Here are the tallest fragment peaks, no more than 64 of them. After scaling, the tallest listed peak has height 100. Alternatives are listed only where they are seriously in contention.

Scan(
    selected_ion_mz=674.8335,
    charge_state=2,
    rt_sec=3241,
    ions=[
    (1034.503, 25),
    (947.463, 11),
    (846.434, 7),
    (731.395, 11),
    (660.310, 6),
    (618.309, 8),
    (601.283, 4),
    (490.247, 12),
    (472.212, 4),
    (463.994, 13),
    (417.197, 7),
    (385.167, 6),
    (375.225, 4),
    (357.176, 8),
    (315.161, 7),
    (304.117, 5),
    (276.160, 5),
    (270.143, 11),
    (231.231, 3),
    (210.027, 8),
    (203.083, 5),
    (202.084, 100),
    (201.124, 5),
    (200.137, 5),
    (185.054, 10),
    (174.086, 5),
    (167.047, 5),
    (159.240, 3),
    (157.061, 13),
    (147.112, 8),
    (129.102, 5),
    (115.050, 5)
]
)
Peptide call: SNISTDLQDVEK (prob. 99%)
Modifications: none; Chemical formula: C55H93N15O24; Mass error: +0.5 ppm; Backbone bonds with an ion: 10 of 11; Protein: GMP synthase [glutamine-hydrolyzing] (guaA, P64297); Location: 2-13; Protein's organism: Streptococcus pneumoniae; Measured neutral mass: 1347.652 Da
Assigned peaks:
m/z 202.084: b2
m/z 1034.503: y9
m/z 490.247: y4
m/z 947.463: y8
m/z 731.395: y6
m/z 185.054: b2-NH3
m/z 357.176: DLQ internal
m/z 147.112: y1
m/z 618.309: y5
m/z 846.434: y7
m/z 315.161: b3
m/z 417.197: ISTD internal
m/z 385.167: b4-NH3
m/z 129.102: y1-H2O
m/z 174.086: a2
m/z 201.124: IS internal
m/z 276.160: y2
m/z 304.117: STD internal
m/z 601.283: y5-NH3
m/z 375.225: y3

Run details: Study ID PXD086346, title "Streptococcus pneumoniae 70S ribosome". The sample was sourced from Streptococcus pneumoniae TIGR4. Sample details: strain: TIGR4; material: purified 70S ribosome; extract: in-gel trypsin digest, three gel slices. Proteolysis: trypsin. Acquisition was done on Q Exactive HF.